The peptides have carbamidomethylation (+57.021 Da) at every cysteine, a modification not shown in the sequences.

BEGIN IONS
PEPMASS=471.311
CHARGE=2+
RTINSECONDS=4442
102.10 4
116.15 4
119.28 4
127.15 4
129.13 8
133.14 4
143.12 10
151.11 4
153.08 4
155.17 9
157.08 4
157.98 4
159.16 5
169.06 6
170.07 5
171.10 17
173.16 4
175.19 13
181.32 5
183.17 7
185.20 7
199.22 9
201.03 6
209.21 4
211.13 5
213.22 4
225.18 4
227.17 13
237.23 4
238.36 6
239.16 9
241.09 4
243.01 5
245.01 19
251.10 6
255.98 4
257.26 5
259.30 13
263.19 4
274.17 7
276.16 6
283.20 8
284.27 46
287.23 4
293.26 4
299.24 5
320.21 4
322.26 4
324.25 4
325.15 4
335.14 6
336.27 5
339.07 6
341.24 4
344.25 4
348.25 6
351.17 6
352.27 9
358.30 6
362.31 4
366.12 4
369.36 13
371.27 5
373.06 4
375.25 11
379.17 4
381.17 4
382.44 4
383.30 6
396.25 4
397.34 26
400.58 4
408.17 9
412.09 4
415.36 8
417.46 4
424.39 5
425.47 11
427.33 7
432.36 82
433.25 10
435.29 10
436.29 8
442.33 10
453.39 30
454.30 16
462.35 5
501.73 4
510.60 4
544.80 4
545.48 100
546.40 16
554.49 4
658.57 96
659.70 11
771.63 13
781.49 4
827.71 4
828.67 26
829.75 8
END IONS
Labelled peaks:
175.19,y1 +R
276.16,y2 +T
375.25,y3 +V
432.36,y4 +G
545.48,y5 +L
658.57,y6 +L
771.63,y7 +I
828.67,y8 +G
171.10,b2 +LG
284.27,b3 +I
397.34,b4 +L
259.30,y2-NH3
358.30,y3-NH3
143.12,a2
369.36,a4
433.25,y4 isotope
546.40,y5 isotope
659.70,y6 isotope
829.75,y8 isotope
Interpretation: LGILLGVTR (0.99)
PTMs: none; Chemical formula: C43H80N12O11; Calculated mass: 940.6070 Da; Explained intensity: 52%; Bond coverage: 8 of 8; From protein: Uncharacterized protein (DR_1116, Q9RVB3); Stretches of unproven order: none

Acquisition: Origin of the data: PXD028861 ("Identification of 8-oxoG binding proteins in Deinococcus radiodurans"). Origin (species): Deinococcus radiodurans R1 = ATCC 13939 = DSM 20539. Proteolysis was carried out with trypsin. Fragmentation type: HCD. Fragments were measured at unit resolution, so match them within 0.5 m/z.